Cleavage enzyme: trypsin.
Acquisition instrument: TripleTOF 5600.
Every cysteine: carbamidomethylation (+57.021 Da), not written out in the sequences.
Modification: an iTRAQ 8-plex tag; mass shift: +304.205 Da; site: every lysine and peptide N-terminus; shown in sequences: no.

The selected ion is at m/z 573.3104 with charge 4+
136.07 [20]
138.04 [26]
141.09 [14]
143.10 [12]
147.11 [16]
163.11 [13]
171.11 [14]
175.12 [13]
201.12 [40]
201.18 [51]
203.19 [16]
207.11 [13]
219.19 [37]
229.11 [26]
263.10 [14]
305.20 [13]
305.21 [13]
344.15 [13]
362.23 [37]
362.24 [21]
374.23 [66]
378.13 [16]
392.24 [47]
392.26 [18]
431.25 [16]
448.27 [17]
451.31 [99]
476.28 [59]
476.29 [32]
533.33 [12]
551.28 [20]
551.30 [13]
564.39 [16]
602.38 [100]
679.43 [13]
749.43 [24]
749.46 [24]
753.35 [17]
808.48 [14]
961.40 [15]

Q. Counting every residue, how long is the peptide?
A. 15 amino acid residues.

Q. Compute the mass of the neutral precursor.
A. Computed: 2289.212 Da. Method: (m/z − 1.00728) × 4.

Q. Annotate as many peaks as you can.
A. 451.31 y1 | 564.39 y2 | 679.43 y3 | 808.48 y4 | 392.24 b1 | 602.38 b3 | 749.46 b4 | 378.13 int(FDD)

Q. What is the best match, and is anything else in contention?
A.
  SPIFLGSFDDVEDIK (confident, 99%)

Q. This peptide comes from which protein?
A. Fructose-1,6-bisphosphatase, cytosolic (Ahy_A09g041677, A0A444XUH2), residues 317 to 331.

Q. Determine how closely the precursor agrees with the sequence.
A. The calculated m/z equals 573.3161; accordingly, the error equals -10.0 ppm.

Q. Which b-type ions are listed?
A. b1, b3 and b4.